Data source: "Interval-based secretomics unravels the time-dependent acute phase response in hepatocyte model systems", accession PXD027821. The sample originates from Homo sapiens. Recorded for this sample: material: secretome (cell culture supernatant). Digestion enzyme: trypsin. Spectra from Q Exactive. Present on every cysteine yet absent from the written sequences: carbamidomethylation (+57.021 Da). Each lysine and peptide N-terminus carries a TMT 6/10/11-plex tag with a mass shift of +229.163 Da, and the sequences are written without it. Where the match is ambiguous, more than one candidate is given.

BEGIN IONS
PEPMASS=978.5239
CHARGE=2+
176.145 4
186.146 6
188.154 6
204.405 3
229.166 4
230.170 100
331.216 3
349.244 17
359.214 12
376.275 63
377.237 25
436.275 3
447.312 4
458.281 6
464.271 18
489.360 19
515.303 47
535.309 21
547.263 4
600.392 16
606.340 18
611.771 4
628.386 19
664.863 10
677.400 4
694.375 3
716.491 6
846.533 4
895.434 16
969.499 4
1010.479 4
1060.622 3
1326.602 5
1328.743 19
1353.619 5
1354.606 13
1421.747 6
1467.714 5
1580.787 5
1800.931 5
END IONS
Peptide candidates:
  FSAASSDN[Deamidated]TENLIK (prob. 0.55)
  FSAASSDNTENLIK at M+1 (prob. 0.30)
A deamidated peptide is hard to tell from a heavier isotope of the unmodified one.
Taxon: Homo sapiens; Measured neutral mass: 1955.033 Da
Annotation, assuming the first:
376.275 y1
489.360 y2
716.491 y4
1421.747 y11
377.237 b1
464.271 b2
535.309 b3
606.340 b4
895.434 b7
1010.479 b8
1354.606 b11
1580.787 b13
349.244 a1
436.275 a2
1326.602 a11
969.499 prec-H2O++
230.170 intact tag